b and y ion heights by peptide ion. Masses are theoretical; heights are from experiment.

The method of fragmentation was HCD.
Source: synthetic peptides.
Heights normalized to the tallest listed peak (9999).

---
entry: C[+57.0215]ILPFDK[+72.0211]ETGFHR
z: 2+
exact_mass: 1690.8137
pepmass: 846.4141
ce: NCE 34
mz_values: [175.119, 312.178, 459.246, 473.741, 516.268, 531.254, 588.784, 604.788, 617.315, 653.315, 709.857, 746.358, 946.474, 1061.501, 1208.569, 1305.622, 1418.706, 1531.790]
intensity_values: [1272, 428, 142, 142, 597, 131, 263, 375, 1254, 2673, 542, 690, 2259, 2004, 1474, 9999, 1523, 91]
assignment: ["y1", "y2", "y3", "y7++", "y4", "y8++", "b9++", "y9++", "y5", "y10++", "y11++", "y6", "y7", "y8", "y9", "y10", "y11", "y12"]

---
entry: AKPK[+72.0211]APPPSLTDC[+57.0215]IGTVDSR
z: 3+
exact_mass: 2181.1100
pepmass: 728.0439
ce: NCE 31
mz_values: [175.119, 200.139, 249.158, 262.151, 297.192, 374.203, 377.178, 381.729, 430.255, 473.771, 476.246, 497.308, 511.732, 530.313, 568.345, 634.315, 638.351, 665.398, 710.840, 747.400, 946.536, 960.990, 991.996, 1022.457, 1059.620, 1123.505, 1605.830]
intensity_values: [9999, 618, 240, 4128, 1227, 197, 912, 321, 662, 142, 2464, 291, 99, 164, 866, 5307, 759, 2198, 2217, 1742, 1128, 630, 709, 821, 363, 456, 404]
assignment: ["y1", "b2", "b4++", "y2", "b3", "y7++", "y3", "b7++", "b8++", "b9++", "y4", "b4", "y9++", "b10++", "b5", "y6", "b12++", "b6", "y13++", "y7", "b9", "b18++", "y18++", "y9", "b10", "y10", "b15"]

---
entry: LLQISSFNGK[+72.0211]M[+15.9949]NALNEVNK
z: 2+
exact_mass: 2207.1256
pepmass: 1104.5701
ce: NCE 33
mz_values: [147.113, 227.175, 261.156, 355.234, 360.224, 555.350, 653.327, 746.877, 927.457, 1492.746, 1605.830, 1947.984]
intensity_values: [3462, 4733, 1683, 2817, 1763, 1614, 1708, 1468, 2270, 8583, 9999, 2571]
assignment: ["y1", "b2", "y2", "b3", "y3", "b5", "y11++", "b13++", "y16++", "b13", "b14", "b17"]

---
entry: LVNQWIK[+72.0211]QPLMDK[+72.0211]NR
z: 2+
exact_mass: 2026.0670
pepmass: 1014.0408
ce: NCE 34
mz_values: [175.119, 213.160, 289.162, 327.203, 455.261, 489.278, 604.305, 641.341, 735.345, 754.425, 848.429, 945.482, 954.541, 1073.541, 1273.657, 1386.741, 1572.820, 1814.922]
intensity_values: [1312, 983, 374, 881, 1152, 2827, 1050, 1321, 921, 347, 282, 9999, 277, 3257, 7319, 4834, 2068, 304]
assignment: ["y1", "b2", "y2", "b3", "b4", "y3", "y4", "b5", "y5", "b6", "y6", "y7", "b7", "y8", "y9", "y10", "y11", "y13"]

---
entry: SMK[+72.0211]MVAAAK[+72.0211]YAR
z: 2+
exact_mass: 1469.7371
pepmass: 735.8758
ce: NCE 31
mz_values: [175.119, 219.080, 246.156, 396.193, 409.219, 419.196, 550.236, 609.336, 613.301, 626.840, 649.305, 680.373, 692.360, 720.342, 751.410, 791.379, 822.447, 921.515, 1052.556, 1225.596, 1252.672]
intensity_values: [1920, 836, 460, 103, 1211, 7524, 1565, 1156, 34, 37, 408, 2370, 152, 248, 4746, 41, 9999, 7782, 6493, 87, 1432]
assignment: ["y1", "b2", "y2", "b7++", "y3", "b3", "b4", "y4", "b10++", "y10++", "b5", "y5", "y11++", "b6", "y6", "b7", "y7", "y8", "y9", "b10", "y10"]

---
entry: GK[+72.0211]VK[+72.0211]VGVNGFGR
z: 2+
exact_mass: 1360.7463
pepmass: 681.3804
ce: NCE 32
mz_values: [175.119, 232.140, 258.145, 357.213, 379.209, 436.230, 503.277, 550.273, 552.812, 557.329, 649.342, 652.870, 656.398, 706.363, 713.419, 805.432, 812.488, 926.531, 983.552, 1005.548, 1104.616]
intensity_values: [852, 611, 9106, 4123, 251, 365, 240, 1575, 77, 2012, 788, 118, 305, 9999, 199, 5761, 138, 48, 37, 5200, 3210]
assignment: ["y1", "y2", "b2", "b3", "y3", "y4", "y9++", "y5", "y10++", "b4", "y6", "y11++", "b5", "y7", "b6", "y8", "b7", "b8", "b9", "y9", "y10"]

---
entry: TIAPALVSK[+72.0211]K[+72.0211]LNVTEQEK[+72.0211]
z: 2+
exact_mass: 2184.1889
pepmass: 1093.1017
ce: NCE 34
mz_values: [215.139, 286.176, 383.229, 454.266, 567.350, 605.278, 706.325, 805.394, 919.437, 1032.521, 1232.637, 1432.753, 1519.785, 1618.853, 1731.938, 1900.027]
intensity_values: [6010, 2514, 1838, 1573, 846, 3205, 7577, 3269, 6596, 5888, 6088, 2032, 9999, 3462, 1131, 1241]
assignment: ["b2", "b3", "b4", "b5", "b6", "y4", "y5", "y6", "y7", "y8", "y9", "y10", "y11", "y12", "y13", "y15"]

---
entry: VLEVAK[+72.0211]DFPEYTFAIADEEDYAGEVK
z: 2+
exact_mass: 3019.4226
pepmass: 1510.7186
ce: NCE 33
mz_values: [147.113, 213.160, 342.202, 432.245, 666.346, 827.451, 1039.458, 1154.485, 1225.522, 1409.643]
intensity_values: [2817, 9940, 9999, 4494, 2805, 4223, 5161, 3361, 5888, 2832]
assignment: ["y1", "b2", "b3", "y4", "y6", "b7", "y9", "y10", "y11", "y13"]

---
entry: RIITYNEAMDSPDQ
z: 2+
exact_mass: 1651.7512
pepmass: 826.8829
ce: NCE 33
mz_values: [147.076, 262.103, 270.192, 359.156, 383.277, 445.740, 446.188, 484.324, 561.215, 647.388, 692.256, 761.430, 763.293, 890.473, 961.510, 1092.551, 1207.578, 1294.610, 1506.689]
intensity_values: [3291, 3217, 346, 9999, 1096, 567, 1814, 564, 134, 825, 211, 1047, 105, 2964, 2776, 1863, 8407, 4628, 911]
assignment: ["y1", "y2", "b2", "y3", "b3", "b7++", "y4", "b4", "y5", "b5", "y6", "b6", "y7", "b7", "b8", "b9", "b10", "b11", "b13"]

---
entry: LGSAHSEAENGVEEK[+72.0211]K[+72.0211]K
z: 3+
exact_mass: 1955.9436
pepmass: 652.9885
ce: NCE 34
mz_values: [147.113, 171.113, 258.145, 329.182, 377.180, 466.241, 682.315, 850.410, 922.437, 961.520]
intensity_values: [6205, 2430, 2688, 7397, 3371, 2707, 2656, 2020, 1448, 9999]
assignment: ["y1", "b2", "b3", "b4", "b8++", "b5", "b7", "y14++", "y16++", "y7"]

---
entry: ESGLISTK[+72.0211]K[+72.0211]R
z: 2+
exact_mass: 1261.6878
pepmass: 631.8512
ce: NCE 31
mz_values: [175.119, 217.082, 274.103, 375.235, 382.219, 387.187, 438.761, 495.303, 500.271, 523.814, 575.351, 676.399, 763.431, 876.515, 989.599, 1046.620, 1133.652]
intensity_values: [2468, 384, 2171, 405, 127, 1701, 406, 100, 595, 17, 1095, 1750, 9999, 4736, 330, 1184, 204]
assignment: ["y1", "b2", "b3", "y2", "y5++", "b4", "y6++", "y7++", "b5", "y8++", "y3", "y4", "y5", "y6", "y7", "y8", "y9"]